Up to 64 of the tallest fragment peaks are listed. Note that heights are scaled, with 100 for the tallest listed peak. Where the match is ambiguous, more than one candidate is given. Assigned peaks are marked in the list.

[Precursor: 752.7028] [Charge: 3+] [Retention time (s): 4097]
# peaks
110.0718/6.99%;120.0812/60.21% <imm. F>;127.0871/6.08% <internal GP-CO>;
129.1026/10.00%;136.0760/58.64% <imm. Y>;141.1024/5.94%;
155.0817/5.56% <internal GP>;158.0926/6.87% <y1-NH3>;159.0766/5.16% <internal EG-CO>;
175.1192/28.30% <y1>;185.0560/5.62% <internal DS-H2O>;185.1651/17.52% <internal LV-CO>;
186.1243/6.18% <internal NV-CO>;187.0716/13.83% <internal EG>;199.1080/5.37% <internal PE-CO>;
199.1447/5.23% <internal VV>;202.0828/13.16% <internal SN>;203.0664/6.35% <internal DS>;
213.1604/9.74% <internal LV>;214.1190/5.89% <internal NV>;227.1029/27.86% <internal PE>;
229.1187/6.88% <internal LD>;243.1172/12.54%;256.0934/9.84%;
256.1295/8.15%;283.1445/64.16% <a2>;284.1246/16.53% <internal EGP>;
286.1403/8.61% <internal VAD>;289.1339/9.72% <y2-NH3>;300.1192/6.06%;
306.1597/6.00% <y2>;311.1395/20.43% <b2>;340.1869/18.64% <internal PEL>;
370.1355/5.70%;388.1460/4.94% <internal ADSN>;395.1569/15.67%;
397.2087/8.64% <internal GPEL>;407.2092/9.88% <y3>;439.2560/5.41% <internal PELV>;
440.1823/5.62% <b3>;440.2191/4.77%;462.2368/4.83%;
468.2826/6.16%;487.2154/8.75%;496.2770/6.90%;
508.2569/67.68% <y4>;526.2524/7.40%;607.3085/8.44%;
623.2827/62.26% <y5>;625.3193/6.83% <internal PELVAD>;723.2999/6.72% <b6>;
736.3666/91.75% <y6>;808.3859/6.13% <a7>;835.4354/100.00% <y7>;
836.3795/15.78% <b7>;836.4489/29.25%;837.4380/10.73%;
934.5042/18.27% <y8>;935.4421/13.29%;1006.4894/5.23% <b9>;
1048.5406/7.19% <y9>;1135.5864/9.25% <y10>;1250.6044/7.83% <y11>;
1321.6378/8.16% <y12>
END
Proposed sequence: FYEGPELVADSNVVLDTTMR
Confidence in the match: high, 99%
Elemental formula: C99H154N24O34S
Precursor mass error: +3.8 ppm
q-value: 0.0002
Protein match: Cartilage oligomeric matrix protein (COMP, F6U3D3)
Protein's organism: Equus caballus
Observed mass: 2255.087 Da
Stretches of unproven order: F1-Y2, G4-E6

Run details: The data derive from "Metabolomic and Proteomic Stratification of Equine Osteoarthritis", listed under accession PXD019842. Sample species: Equus caballus. Recorded for this sample: material: synovial fluid; extract: ProteoMiner depleted. The protein sample was treated with trypsin for digestion. Acquisition was done on Q Exactive.